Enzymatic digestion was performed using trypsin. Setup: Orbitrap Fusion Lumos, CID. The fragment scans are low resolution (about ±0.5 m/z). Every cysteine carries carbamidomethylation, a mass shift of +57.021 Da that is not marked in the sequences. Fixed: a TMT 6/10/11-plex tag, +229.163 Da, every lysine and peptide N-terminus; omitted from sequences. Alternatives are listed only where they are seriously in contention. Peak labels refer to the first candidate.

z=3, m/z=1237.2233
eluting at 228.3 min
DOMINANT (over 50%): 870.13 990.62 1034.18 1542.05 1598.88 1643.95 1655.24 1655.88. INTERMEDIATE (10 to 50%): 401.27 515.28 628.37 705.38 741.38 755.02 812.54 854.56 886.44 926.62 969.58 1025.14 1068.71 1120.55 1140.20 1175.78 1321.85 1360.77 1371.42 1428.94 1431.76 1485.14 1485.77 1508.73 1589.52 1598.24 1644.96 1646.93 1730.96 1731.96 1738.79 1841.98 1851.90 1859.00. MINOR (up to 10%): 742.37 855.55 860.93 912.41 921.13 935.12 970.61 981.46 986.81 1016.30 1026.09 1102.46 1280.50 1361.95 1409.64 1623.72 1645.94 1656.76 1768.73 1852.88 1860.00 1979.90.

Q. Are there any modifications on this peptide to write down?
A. No, none.

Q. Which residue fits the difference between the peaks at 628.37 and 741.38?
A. The difference is 113.01, which corresponds to leucine or isoleucine (L/I), residue mass 113.08.

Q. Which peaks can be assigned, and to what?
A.
ion	m/z
b13++	870.13
b15++	990.62
b16++	1034.18
b25++	1542.05
y14	1643.95
b27++	1655.24
b14++	926.62
y15	1730.96
b16-H2O++	1025.14
b22++	1371.42
y14 isotope	1644.96
b26++	1598.24
b23++	1428.94
y15 isotope	1731.96
y8	969.58
y6	741.38
b24++	1485.14
y4	515.28
y5	628.37
b21++	1321.85
b6	886.44
y3	401.27
b18++	1140.20
y7	854.56
b19++	1175.78
b12++	812.54
y9	1068.71
b14	1851.90
b11++	755.02
b10++	705.38
y16	1859.00
y11	1360.77
b11	1508.73
b8	1120.55
b26-H2O++	1589.52
b13	1738.79
y12	1431.76
y16-NH3	1841.98
b14 isotope	1852.88
b15	1979.90
y16 isotope	1860.00
y8 isotope	970.61
b12	1623.72
b29++	1768.73
y16-H2O++	921.13
y11 isotope	1361.95
b15-H2O++	981.46
b10	1409.64
y17++	986.81
y7 isotope	855.55
y6 isotope	742.37
b9	1280.50
b8-H2O	1102.46

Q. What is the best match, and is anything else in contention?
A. HDDSSDSFCEVDDIQSPDAEYVDLLLNPER - secure

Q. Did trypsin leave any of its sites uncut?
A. None present.

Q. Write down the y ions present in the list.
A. y3, y4, y5, y6, y7, y8, y9, y11, y12, y14, y15, y16 and y17.

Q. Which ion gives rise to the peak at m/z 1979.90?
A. At m/z 1979.90: b15, corresponding to the first 15 residues (HDDSSDSFCEVDDIQ), charge 1+.

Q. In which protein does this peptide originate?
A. ERO1-like protein alpha (Ero1a, Q8R4A1), residues 157 to 186.